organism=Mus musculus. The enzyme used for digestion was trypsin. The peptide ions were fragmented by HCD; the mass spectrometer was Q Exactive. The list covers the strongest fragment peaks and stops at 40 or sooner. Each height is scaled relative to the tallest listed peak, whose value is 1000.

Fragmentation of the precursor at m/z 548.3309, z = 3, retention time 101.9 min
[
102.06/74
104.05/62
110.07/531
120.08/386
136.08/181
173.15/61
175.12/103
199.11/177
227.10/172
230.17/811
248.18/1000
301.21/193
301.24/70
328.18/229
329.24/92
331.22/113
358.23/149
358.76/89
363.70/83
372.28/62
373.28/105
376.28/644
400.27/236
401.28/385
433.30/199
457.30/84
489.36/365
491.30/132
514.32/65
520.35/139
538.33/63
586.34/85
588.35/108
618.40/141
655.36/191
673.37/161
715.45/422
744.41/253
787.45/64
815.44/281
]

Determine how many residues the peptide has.
Peptide length = 12 residues.

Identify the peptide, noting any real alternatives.
[+229.1629]-TPSASAALPELK[+229.1629]
Probability: 0.99

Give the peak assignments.
intact tag	230.17
y1	376.28
y4	715.45
y2	489.36
b7	815.44
b6	744.41
a2	400.27
b5-H2O	655.36
b5	673.37
y4 2+	358.23
y3	618.40
b1	331.22
b4	586.34
E immonium	102.06
a7	787.45

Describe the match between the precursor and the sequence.
Theoretical m/z = 548.3308, thus error = +0.1 ppm.

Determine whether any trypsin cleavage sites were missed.
Missed cleavages: none.